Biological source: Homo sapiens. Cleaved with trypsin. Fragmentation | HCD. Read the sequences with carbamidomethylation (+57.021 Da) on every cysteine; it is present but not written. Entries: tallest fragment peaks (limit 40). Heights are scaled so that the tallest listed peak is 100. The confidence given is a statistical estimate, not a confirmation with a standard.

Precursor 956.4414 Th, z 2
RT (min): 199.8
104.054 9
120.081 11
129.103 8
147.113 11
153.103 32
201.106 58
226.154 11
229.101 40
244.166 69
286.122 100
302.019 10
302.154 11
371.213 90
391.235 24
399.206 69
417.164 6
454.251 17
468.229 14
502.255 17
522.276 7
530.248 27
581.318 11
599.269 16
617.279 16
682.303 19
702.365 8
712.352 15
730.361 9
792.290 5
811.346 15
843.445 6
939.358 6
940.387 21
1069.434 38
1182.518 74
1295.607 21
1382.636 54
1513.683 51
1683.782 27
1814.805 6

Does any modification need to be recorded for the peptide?
No modification to report.

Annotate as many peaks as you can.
{"y(1)": 147.113, "y(2)": 244.166, "y(3)": 391.235, "y(4)": 522.276, "y(5)": 682.303, "y(6)": 811.346, "y(7)": 940.387, "y(8)": 1069.434, "y(9)": 1182.518, "y(10)": 1295.607, "y(11)": 1382.636, "y(12)": 1513.683, "y(14)": 1683.782, "b(2)": 229.101, "b(3)": 286.122, "b(4)": 399.206, "b(5)": 530.248, "b(6)": 617.279, "b(7)": 730.361, "b(8)": 843.445, "y(1)-H2O": 129.103, "y(2)-H2O": 226.154, "b(6)-H2O": 599.269, "b(7)-H2O": 712.352, "a(2)": 201.106, "a(4)": 371.213, "a(5)": 502.255, "a(7)": 702.365, "int. MGI": 302.154, "immonium M": 104.054, "immonium F": 120.081}

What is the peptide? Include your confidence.
PMGIMSILEEECMFPK
Probability correct: 99%
Close rivals: -

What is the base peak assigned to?
m/z 286.122 = b(3); the first 3 residues (PMG), charge 1+.